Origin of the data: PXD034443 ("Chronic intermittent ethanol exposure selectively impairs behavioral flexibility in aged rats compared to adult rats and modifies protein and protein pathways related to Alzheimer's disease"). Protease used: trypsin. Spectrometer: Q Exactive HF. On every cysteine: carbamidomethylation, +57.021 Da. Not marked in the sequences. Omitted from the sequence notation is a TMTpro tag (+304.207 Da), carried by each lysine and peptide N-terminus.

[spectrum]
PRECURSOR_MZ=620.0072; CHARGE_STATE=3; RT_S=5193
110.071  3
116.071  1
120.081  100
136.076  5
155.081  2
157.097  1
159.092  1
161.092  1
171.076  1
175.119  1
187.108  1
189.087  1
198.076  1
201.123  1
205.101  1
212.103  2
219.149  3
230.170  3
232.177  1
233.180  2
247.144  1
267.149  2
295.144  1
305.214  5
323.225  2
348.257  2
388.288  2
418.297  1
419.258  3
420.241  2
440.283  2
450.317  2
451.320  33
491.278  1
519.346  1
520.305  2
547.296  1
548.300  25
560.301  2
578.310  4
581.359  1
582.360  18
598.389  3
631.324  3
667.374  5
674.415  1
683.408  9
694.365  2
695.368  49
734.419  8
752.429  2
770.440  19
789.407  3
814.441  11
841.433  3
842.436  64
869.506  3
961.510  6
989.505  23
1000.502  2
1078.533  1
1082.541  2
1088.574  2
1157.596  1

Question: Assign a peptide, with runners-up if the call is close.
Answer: NEFFFVSTMK, confident

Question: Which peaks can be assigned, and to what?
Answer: immonium F (120.081), internal ST-CO (161.092), internal ST-H2O (171.076), internal VS (187.108), internal ST (189.087), internal FV-CO (219.149), internal FV (247.144), internal FF-CO (267.149), internal FF (295.144), intact tag (305.214), b1+ (419.258), y1+ (451.320), a2+ (520.305), b2+ (548.300), y2+ (582.360), a3+ (667.374), y3+ (683.408), b3+ (695.368), y4-H2O+ (752.429), y4+ (770.440), a4+ (814.441), b4+ (842.436), y5+ (869.506), a5+ (961.510), b5+ (989.505), b6+ (1088.574), b7-H2O+ (1157.596)

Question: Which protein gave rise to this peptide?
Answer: Kelch repeat and BTB (POZ) domain containing 3 (Predicted), isoform CRA_a (Kbtbd3, A6KQJ4), residues 377 to 386.

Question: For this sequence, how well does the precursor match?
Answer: The theoretical value, m/z 620.0070, yields a relative error of +0.3 ppm.